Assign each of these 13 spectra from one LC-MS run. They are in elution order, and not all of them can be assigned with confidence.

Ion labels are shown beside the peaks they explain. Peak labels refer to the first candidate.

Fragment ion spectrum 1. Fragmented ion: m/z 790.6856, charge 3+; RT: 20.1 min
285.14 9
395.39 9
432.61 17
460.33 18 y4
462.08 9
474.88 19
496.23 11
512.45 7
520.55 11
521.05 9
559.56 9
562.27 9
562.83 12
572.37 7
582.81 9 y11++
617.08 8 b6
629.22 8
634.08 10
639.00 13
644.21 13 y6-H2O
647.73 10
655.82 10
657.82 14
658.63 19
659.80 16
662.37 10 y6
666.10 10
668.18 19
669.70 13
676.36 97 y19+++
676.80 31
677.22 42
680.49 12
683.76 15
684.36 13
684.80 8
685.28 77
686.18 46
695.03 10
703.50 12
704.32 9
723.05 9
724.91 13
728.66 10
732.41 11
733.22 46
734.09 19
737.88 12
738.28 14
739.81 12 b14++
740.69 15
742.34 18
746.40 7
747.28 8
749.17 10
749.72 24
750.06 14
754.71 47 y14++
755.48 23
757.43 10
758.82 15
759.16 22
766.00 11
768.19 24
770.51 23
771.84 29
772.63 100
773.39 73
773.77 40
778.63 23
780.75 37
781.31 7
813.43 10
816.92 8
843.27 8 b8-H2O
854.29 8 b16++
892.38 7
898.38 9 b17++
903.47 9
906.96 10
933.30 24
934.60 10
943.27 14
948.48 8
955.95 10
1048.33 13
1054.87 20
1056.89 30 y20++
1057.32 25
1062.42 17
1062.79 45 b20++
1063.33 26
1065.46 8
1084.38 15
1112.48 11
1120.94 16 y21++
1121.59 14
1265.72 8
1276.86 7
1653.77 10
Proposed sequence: KQSSGEEDSEQSEGKTSDVDAR as its M+1 isotope
Probability: 90%
Molecular formula: C91H149N29O45 | Bonds covered: 11 of 21 | Observed mass: 2369.035 Da (M+1 peak)

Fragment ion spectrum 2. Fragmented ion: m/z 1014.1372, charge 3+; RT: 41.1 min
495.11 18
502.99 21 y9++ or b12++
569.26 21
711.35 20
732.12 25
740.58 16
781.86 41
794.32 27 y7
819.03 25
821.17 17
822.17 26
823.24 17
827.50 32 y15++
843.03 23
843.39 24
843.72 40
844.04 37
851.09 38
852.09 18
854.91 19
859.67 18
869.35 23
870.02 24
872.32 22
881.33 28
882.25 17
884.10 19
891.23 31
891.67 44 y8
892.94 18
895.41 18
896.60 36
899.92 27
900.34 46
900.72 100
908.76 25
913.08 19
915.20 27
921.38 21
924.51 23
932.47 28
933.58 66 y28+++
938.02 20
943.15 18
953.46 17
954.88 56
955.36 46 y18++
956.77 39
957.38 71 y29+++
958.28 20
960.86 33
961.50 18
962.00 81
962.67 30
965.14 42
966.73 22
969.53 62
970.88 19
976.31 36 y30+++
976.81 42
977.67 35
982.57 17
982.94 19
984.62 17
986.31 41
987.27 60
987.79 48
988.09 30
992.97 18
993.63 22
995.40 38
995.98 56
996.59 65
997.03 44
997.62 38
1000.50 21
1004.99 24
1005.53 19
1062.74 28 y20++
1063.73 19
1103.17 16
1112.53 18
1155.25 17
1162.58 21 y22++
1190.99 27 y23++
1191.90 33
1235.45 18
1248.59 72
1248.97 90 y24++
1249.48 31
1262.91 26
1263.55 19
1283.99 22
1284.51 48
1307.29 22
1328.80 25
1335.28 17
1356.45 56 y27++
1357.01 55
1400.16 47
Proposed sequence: NGASGSAN(+0.98)GTVSQPSAQGSFTELPSHNPSPR
Probability: 70%
Other possibilities: N(+0.98)GASGSANGTVSQPSAQGSFTELPSHNPSPR (prob. 5%)
These differ only in where the modification sits.
Observed mass: 3039.390 Da

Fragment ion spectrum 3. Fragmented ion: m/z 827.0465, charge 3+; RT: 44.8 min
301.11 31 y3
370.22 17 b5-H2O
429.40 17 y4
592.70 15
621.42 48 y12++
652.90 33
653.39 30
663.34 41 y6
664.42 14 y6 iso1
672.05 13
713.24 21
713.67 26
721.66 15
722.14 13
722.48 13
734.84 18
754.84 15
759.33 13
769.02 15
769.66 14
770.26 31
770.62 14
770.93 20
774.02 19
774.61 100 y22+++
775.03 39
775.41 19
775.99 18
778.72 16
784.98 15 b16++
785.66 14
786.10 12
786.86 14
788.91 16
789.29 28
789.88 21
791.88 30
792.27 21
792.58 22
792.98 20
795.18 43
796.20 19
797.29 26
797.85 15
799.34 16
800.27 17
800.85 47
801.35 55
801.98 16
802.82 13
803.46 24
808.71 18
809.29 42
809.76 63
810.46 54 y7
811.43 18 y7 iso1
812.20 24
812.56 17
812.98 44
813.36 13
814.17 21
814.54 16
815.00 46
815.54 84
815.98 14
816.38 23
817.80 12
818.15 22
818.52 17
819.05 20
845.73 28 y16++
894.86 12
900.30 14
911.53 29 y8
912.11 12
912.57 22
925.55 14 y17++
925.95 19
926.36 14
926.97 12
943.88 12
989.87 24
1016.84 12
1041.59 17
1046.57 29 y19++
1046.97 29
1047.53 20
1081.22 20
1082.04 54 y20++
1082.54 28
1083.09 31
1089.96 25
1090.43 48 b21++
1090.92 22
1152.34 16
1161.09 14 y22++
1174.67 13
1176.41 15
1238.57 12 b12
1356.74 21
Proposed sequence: GTGTANQC(+57.02)PTIDGGSETFSFKPGK with a sodium ion in place of a proton (+21.982 Da); the site is not settled
Probability: 90%
Observed mass: 2478.118 Da

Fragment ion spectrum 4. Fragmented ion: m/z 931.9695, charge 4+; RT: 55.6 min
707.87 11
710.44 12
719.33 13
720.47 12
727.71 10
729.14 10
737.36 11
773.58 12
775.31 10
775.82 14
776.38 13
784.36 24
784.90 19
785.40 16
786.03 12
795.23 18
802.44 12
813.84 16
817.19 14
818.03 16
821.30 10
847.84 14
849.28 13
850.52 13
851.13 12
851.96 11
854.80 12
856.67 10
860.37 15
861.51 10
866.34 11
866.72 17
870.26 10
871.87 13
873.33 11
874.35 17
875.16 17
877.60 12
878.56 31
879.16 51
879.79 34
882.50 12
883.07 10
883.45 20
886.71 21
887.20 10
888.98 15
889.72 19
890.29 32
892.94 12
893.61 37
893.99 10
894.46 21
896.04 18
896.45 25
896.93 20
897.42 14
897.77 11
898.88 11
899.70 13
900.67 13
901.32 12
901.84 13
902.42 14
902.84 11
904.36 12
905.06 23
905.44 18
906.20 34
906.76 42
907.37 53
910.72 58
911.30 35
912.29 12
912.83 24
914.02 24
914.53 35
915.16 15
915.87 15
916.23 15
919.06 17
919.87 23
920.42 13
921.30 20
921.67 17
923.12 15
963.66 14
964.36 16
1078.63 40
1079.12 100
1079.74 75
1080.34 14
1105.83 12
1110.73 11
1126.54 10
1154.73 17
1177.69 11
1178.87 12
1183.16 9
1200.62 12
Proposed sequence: unidentified
Observed mass: 3723.849 Da

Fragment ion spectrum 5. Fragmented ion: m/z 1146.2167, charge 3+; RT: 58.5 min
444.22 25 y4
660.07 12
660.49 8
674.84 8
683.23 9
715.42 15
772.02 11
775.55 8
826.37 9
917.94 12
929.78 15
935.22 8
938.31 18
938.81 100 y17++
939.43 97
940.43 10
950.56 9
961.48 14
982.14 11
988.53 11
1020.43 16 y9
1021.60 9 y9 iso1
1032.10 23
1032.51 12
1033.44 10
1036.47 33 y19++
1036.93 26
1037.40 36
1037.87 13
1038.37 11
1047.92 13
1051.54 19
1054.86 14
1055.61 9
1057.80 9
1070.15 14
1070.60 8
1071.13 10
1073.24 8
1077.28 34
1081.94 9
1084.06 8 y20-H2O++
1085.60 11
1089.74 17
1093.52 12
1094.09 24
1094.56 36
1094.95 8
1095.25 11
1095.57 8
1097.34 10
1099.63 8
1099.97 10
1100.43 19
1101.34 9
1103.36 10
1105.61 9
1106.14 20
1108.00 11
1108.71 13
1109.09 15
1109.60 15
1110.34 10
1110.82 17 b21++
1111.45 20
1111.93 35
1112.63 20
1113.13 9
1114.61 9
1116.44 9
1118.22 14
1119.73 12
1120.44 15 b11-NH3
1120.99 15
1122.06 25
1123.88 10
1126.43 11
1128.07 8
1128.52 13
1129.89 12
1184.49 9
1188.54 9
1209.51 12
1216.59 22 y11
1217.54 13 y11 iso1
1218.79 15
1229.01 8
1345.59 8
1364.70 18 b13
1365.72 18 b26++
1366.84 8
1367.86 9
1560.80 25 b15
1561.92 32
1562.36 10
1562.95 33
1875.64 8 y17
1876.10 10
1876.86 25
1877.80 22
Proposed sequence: GTFYGKGAQQVNLPVPEGC(+57.02)TDPVAENFDPTAR as its M+1 isotope
Probability: 45%
Other possibilities: GTFYGKGAQQVNLPVPEGC(+57.02)TDPVAEN(+0.98)FDPTAR (prob. 35%)
Deamidation and a 13C precursor both add about 1 Da.
Observed mass: 3435.628 Da (M+1 peak)

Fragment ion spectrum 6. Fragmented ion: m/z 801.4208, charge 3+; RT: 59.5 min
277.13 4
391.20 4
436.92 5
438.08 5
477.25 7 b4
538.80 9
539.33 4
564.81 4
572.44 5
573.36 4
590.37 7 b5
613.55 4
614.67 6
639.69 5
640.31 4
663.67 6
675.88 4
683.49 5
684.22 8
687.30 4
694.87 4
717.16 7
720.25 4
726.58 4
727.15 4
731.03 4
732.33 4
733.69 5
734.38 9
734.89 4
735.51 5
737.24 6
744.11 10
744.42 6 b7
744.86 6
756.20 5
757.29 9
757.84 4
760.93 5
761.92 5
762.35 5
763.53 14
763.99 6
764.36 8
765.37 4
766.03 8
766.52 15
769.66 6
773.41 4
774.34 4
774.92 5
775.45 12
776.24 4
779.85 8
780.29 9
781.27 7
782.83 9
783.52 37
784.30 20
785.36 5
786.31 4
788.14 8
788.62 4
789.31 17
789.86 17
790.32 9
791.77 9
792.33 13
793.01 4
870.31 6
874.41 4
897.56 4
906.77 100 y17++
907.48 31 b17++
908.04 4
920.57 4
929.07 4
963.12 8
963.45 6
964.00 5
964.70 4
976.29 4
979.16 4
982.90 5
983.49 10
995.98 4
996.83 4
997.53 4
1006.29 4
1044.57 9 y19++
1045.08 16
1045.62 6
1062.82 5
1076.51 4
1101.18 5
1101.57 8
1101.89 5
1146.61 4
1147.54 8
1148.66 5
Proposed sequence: SILYIPGMGPLNNEDVTNPKTK as its M+1 isotope
Probability: 80%
Observed mass: 2401.241 Da (M+1 peak)

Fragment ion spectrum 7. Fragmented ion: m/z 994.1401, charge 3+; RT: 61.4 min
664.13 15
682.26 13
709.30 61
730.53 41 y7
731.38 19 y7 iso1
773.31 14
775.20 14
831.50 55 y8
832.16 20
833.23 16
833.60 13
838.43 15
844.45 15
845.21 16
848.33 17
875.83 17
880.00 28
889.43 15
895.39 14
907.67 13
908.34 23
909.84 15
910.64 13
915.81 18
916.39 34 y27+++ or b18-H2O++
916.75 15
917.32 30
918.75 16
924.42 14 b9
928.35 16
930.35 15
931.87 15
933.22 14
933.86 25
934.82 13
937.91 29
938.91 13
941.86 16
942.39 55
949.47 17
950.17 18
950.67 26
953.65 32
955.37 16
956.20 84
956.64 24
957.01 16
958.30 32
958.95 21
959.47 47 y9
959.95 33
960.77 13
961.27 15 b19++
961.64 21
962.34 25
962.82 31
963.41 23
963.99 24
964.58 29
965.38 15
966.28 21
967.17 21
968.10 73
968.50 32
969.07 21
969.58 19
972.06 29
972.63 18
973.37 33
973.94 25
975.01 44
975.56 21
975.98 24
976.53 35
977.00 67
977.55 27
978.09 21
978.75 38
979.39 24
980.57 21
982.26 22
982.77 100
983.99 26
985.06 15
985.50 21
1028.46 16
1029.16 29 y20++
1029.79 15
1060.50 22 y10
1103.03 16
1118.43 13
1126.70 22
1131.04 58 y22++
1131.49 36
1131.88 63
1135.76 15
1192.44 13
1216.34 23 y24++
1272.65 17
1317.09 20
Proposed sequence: AYNSNGLGFGDGYVEVLAATQTPGESGKR with a sodium ion in place of a proton (+21.982 Da); the site is not settled
Probability: 40%
Observed mass: 2979.398 Da

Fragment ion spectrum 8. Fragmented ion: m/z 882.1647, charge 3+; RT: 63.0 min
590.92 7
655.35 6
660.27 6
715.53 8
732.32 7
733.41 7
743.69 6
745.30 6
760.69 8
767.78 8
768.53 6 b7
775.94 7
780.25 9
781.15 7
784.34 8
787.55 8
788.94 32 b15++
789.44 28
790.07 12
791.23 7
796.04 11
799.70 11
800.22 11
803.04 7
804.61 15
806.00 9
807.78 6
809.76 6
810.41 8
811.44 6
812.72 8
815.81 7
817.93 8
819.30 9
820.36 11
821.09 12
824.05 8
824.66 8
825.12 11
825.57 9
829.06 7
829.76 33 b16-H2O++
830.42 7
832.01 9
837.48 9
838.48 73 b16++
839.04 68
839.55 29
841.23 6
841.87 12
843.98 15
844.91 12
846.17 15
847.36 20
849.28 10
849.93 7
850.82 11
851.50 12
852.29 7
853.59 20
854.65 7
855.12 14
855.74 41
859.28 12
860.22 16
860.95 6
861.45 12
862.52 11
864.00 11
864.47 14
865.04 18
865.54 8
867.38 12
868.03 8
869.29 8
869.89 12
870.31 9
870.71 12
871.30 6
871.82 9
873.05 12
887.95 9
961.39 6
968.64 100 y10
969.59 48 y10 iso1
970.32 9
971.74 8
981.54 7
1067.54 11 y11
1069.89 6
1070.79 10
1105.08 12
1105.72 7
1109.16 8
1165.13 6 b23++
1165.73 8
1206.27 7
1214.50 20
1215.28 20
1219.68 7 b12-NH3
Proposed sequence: FSVVSTFPSKGVVQLVPGTEVAVAPK as its M+1 isotope
Probability: 45%
Observed mass: 2643.472 Da (M+1 peak)

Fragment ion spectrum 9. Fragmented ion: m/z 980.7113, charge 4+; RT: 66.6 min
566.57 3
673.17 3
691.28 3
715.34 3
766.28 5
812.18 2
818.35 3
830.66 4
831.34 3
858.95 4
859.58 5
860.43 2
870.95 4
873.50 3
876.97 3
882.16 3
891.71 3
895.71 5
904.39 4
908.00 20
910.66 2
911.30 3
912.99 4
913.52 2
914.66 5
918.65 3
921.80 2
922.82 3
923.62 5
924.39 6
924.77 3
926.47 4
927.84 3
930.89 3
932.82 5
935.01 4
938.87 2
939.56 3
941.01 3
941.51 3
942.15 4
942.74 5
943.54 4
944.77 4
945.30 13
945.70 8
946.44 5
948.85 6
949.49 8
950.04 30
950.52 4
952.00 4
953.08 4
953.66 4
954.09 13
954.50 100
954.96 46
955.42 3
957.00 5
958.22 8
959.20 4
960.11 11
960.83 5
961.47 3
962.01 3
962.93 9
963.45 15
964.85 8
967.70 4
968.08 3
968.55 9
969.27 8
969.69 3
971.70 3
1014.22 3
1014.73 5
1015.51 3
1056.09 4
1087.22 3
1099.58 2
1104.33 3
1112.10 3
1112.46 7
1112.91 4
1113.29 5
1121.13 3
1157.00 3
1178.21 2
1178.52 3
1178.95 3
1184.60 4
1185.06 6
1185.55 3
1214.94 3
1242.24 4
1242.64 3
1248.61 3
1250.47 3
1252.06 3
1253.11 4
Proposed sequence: no reliable match
Observed mass: 3918.816 Da

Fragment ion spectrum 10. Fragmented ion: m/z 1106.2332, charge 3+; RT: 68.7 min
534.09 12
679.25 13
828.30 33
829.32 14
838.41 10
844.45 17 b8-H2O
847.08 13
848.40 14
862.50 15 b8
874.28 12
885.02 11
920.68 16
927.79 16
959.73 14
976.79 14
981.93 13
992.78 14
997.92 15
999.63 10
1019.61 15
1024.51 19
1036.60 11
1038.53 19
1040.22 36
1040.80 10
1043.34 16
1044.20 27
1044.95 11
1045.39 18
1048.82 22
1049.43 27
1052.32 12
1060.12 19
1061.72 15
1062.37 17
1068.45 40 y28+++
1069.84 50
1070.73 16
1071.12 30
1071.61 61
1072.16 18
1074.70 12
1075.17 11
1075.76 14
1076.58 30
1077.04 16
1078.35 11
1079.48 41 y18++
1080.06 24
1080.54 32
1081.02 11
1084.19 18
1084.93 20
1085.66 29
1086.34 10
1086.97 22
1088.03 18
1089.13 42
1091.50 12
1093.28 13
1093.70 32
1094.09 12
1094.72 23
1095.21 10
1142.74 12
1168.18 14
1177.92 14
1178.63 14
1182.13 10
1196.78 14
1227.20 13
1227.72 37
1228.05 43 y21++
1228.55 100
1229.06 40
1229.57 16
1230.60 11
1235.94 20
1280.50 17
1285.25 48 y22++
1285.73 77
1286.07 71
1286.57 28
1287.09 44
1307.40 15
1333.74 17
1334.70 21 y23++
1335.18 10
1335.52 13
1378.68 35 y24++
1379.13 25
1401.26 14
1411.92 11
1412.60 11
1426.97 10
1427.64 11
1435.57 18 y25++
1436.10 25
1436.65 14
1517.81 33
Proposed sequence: LAVYNSVDPSLAPSLLMLNQQC(+57.02)EDRNVLR as its M+1 isotope
Probability: 70%
Other possibilities: LAVYNSVDPSLAPSLLMLNQQC(+57.02)EDRN(+0.98)VLR (prob. 5%)
Observed mass: 3315.678 Da (M+1 peak)

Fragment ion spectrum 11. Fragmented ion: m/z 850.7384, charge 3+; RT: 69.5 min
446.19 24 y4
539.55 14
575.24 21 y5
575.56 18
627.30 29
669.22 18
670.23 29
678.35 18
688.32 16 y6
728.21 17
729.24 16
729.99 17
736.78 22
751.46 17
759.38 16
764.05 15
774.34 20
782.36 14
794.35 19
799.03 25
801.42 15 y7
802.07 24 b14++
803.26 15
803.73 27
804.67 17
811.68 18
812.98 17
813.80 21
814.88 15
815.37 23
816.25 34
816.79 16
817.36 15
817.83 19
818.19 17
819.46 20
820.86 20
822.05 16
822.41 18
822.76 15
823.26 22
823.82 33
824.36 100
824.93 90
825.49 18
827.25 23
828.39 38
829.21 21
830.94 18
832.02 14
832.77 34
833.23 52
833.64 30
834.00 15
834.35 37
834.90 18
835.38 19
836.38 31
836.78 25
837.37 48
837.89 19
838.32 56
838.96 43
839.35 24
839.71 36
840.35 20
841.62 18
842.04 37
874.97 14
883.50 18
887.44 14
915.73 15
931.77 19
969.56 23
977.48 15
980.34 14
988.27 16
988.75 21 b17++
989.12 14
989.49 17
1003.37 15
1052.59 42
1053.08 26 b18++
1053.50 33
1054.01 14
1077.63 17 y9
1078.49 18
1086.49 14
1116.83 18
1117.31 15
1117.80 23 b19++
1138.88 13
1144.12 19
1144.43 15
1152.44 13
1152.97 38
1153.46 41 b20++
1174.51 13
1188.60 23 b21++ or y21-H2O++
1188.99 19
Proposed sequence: RVEVN(+0.98)AEDEETTVEM(+15.99)ILEEAAR
Probability: 40%
Other possibilities: RVEVNAEDEETTVEM(+15.99)ILEEAAR as its M+1 isotope (prob. 30%)
Deamidation and a 13C precursor both add about 1 Da.
Observed mass: 2549.193 Da

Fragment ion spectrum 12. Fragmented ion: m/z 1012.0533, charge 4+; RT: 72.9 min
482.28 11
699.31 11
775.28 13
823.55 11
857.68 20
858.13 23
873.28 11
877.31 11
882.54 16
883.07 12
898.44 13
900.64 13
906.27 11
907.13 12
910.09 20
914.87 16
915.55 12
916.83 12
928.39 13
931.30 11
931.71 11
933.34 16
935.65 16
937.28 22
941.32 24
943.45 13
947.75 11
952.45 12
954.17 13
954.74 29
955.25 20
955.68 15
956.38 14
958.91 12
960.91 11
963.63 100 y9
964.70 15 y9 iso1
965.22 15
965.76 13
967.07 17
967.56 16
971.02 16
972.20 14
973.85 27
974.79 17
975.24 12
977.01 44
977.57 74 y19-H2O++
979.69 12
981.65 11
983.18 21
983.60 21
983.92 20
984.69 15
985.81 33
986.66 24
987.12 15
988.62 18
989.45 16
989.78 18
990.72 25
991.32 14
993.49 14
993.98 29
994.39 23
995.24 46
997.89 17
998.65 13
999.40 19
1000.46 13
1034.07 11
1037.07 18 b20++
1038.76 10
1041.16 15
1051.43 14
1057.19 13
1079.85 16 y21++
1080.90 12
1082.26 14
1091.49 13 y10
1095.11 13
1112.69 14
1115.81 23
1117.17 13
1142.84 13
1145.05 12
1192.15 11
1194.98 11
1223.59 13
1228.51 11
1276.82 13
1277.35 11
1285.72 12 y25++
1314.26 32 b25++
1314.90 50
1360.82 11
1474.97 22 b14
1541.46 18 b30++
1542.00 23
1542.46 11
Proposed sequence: ISYVDAILGTTLKVPTVDGEVDLKVPAGTQPSTTLVM(+15.99)AK as its M+1 isotope
Probability: 80%
Observed mass: 4044.184 Da (M+1 peak)

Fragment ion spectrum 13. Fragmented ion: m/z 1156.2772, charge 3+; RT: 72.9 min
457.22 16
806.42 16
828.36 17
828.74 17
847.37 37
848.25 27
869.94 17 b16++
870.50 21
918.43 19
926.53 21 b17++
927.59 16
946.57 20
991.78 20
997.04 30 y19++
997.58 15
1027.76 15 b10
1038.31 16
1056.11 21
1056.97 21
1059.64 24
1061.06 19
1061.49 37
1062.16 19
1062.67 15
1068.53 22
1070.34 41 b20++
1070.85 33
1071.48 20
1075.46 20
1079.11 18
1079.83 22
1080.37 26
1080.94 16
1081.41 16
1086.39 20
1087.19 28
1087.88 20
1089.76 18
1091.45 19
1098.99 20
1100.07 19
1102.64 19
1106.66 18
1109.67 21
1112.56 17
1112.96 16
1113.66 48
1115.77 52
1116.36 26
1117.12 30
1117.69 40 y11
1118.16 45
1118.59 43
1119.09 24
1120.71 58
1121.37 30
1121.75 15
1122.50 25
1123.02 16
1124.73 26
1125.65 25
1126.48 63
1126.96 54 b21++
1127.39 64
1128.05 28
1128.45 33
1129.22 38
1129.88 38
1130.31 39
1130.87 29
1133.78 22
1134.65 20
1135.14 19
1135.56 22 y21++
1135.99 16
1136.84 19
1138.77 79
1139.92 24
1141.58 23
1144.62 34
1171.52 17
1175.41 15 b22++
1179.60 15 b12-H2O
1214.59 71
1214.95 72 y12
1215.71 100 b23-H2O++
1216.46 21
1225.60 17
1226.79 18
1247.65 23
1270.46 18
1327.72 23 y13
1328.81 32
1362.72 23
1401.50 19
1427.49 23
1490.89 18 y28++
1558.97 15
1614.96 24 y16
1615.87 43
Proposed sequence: EGDAIKEGQVIGYLHQLGTELPVTSDVAGEVLK as its M+1 isotope
Probability: 80%
Observed mass: 3465.810 Da (M+1 peak)

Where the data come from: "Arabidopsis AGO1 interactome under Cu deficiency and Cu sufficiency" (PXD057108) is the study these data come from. The analysed material came from Arabidopsis thaliana. Recorded for this sample: strain: Col-0; material: seedlings; time: 12 days growth; extract: Strep-Tactin affinity purification of TST-AGO1 complexes. The proteins underwent trypsin digestion. The measurements used Orbitrap Fusion as the mass spectrometer and CID for fragmentation. MS2 resolution: low (0.5 m/z tolerance).